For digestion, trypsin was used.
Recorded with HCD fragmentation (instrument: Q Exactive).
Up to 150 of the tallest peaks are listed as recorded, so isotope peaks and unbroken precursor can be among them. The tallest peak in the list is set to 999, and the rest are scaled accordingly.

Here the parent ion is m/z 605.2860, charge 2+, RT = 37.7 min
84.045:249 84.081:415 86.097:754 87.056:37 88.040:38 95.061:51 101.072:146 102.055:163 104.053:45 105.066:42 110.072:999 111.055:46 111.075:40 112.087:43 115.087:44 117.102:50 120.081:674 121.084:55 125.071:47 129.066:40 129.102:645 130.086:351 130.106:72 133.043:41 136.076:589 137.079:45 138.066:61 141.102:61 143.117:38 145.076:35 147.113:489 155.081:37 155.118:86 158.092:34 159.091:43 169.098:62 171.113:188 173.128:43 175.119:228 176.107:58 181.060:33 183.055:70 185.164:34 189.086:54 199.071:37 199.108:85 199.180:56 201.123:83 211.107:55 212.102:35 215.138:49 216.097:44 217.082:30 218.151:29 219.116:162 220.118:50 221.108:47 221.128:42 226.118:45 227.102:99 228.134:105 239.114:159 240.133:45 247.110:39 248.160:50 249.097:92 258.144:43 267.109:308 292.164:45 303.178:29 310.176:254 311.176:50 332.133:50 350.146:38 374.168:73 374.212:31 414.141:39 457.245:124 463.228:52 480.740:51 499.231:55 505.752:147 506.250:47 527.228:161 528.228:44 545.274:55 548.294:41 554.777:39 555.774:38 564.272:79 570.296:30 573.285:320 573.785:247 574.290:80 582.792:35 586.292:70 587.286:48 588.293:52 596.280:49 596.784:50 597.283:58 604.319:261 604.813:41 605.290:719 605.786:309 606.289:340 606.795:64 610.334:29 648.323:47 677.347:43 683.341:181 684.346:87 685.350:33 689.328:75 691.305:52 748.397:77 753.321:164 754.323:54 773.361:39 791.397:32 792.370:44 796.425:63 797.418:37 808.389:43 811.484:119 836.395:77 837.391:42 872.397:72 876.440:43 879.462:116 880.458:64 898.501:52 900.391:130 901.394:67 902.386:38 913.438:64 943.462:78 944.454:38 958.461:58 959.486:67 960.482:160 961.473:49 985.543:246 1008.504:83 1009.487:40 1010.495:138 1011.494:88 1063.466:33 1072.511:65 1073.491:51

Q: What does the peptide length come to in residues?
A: Residue count: 9.

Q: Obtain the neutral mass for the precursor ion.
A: Applying (m/z − 1.00728) × 2 yields 1208.557 Da.

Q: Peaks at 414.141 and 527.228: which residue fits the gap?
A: The difference is 113.087, which corresponds to leucine or isoleucine (L/I), residue mass 113.084.

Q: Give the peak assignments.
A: y1 +K (147.113); y2 +Y (310.176); y3 +F (457.245); y4 +E (586.292); y5 +P (683.341); y6 +L (796.425); y7 +M(+15.99) (943.462); y8 +E (1072.511); b2 +HE (267.109); b3 +M(+15.99) (414.141); b4 +L (527.228); b6 +PE (753.321); b7 +F (900.391); b8 +Y (1063.466); y1-H2O (129.102); y1-NH3 (130.086); y2-H2O (292.164); y7-CH4SO (879.462); y7-H2O²⁺ (463.228); y8-CH4SO (1008.504); b2-H2O (249.097); b3-CH4SO (350.146); b6-CH4SO (689.328); b7-CH4SO (836.395); a2 (239.114); a4 (499.231); a7 (872.397); precursor-CH4SO²⁺ (573.285); precursor-H2O²⁺ (596.280); internal PE-CO (199.108); internal PE (227.102); internal PEF (374.168); imm. E-H2O (84.045); imm. K-NH3 (84.081); imm. L/I (86.097); imm. E (102.055); imm. M (104.053); imm. H (110.072); imm. F (120.081); imm. Y (136.076); imm. H+i (111.075); imm. F+i (121.084); y1-H2O+i (130.106); imm. Y+i (137.079); y2+i (311.176); b4+i (528.228); precursor-CH4SO²⁺+i (573.785); precursor-CH4SO²⁺+2i (574.290); precursor-H2O²⁺+i (596.784); precursor-H2O²⁺+2i (597.283); y5+i (684.346); y5+2i (685.350); b6+i (754.323); y7-CH4SO+i (880.458); b7+i (901.394)

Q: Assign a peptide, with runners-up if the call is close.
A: HEM(+15.99)LPEFYK
Estimated probability: 0.99

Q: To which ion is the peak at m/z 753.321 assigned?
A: It is b6 at m/z 753.321: the first 6 residues (HEMLPE), charge 1+.

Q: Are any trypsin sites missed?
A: Missed cleavages: none.

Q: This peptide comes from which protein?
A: Cullin-associated NEDD8-dissociated protein 1 (CAND1, Q86VP6, Homo sapiens), residues 365 to 373 (other genes whose proteins hold it: 1).

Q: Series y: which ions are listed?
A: y1, y2, y3, y4, y5, y6, y7 and y8.